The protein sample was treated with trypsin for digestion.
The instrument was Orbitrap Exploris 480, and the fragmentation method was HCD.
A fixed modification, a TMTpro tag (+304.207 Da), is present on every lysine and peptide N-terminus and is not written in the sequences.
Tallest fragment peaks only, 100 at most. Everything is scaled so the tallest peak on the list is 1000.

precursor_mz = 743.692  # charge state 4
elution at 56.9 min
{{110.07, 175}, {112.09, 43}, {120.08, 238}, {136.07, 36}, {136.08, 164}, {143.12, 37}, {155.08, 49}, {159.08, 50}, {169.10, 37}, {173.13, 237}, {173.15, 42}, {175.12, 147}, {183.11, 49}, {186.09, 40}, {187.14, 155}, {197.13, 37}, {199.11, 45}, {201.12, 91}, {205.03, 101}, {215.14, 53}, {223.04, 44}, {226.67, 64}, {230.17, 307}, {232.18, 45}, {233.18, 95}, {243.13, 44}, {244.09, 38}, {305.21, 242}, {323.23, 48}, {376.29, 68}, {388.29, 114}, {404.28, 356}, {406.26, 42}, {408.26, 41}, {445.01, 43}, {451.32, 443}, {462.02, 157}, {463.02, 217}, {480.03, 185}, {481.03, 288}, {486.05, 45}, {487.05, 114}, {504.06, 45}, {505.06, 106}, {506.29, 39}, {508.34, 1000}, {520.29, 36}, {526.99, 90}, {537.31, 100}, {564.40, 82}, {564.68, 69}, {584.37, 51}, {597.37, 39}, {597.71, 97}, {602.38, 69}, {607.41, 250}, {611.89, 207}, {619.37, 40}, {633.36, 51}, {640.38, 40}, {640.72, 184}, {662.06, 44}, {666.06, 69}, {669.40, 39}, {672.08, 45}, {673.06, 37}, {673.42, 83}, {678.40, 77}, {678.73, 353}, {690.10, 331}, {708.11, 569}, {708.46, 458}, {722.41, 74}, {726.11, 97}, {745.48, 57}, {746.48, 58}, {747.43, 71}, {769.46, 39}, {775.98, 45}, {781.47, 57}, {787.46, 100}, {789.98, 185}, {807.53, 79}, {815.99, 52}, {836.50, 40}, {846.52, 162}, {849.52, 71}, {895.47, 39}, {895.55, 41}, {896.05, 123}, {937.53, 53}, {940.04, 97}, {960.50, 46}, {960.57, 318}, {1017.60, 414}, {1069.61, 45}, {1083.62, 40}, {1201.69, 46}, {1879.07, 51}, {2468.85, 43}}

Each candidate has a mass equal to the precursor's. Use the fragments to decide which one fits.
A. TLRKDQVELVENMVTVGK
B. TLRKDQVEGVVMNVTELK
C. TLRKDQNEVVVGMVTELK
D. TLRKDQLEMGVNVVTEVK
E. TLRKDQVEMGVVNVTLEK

Answer: A

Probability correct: 99%
Peak assignments: {"y_1": 451.32, "y_2": 508.34, "y_3": 607.41, "y_4": 708.46, "y_5": 807.53, "b_1": 406.26, "b_5^2": 611.89, "b_5^3": 408.26, "b_8^2": 789.98, "b_8^3": 526.99, "b_9^2": 846.52, "b_9^3": 564.68, "b_10^2": 896.05, "b_10^3": 597.71, "b_11^2": 960.57, "b_11^3": 640.72, "b_12^2": 1017.60, "b_12^3": 678.73, "b_13^3": 722.41, "b_8-NH3^2": 781.47, "R-NH3 immonium": 112.09, "intact tag": 305.21}